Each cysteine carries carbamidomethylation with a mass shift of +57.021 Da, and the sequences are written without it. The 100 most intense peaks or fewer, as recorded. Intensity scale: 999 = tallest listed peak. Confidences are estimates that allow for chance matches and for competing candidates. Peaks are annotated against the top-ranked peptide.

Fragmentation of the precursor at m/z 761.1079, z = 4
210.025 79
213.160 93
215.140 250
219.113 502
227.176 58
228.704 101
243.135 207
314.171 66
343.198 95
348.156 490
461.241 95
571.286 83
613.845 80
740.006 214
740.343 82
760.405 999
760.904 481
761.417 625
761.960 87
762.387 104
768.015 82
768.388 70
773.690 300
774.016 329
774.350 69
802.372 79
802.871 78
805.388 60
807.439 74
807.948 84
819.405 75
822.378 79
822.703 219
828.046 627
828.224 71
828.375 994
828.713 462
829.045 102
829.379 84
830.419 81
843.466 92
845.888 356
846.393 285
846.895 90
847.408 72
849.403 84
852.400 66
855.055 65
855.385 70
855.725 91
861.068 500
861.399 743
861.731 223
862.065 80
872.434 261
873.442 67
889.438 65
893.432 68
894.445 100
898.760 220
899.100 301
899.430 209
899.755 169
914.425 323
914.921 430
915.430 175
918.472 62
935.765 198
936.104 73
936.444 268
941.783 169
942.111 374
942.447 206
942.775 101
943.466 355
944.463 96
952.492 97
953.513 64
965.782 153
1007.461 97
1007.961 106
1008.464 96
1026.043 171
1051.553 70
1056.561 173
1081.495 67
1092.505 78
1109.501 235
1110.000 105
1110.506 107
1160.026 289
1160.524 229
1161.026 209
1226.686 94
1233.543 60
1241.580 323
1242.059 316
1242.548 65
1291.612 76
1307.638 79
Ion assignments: 802.372 (y12²⁺), 845.888 (y13²⁺ +S), 914.425 (y14²⁺ +H), 1007.461 (y15²⁺ +W), 1109.501 (y17²⁺ +GF), 740.006 (y17³⁺), 1160.026 (y18²⁺ +T), 773.690 (y18³⁺), 1241.580 (y19²⁺ +Y), 828.046 (y19³⁺), 861.068 (y20³⁺ +V), 898.760 (y21³⁺ +L), 941.783 (y22³⁺ +E), 219.113 (b2 +FA), 348.156 (b3 +E), 461.241 (b4 +L), 965.782 (b23³⁺), 213.160 (internal LV), 215.140 (internal EL-CO), 243.135 (internal EL), 314.171 (internal AEL), 740.343 (y17³⁺ M+1), 802.871 (y12²⁺ M+1), 828.375 (y19³⁺ M+1), 828.713 (y19³⁺ M+2), 829.045 (y19³⁺ M+3), 846.393 (y13²⁺ M+1), 846.895 (y13²⁺ M+2), 861.399 (y20³⁺ M+1), 861.731 (y20³⁺ M+2), 862.065 (y20³⁺ M+3), 899.100 (y21³⁺ M+1), 899.430 (y21³⁺ M+2), 914.921 (y14²⁺ M+1), 915.430 (y14²⁺ M+2), 942.111 (y22³⁺ M+1), 942.447 (y22³⁺ M+2), 942.775 (y22³⁺ M+3), 1007.961 (y15²⁺ M+1), 1008.464 (y15²⁺ M+2), 1110.000 (y17²⁺ M+1), 1110.506 (y17²⁺ M+2), 1160.524 (y18²⁺ M+1), 1161.026 (y18²⁺ M+2)
Candidate: FAELVYTGFWHSPECEFVRHCIQ(deam)K - 80%; alternatively another sequence or form - 20%

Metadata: Organism(s): Mus musculus. Cleavage enzyme: trypsin. Peptides were fragmented with HCD and the spectra were recorded on Q Exactive.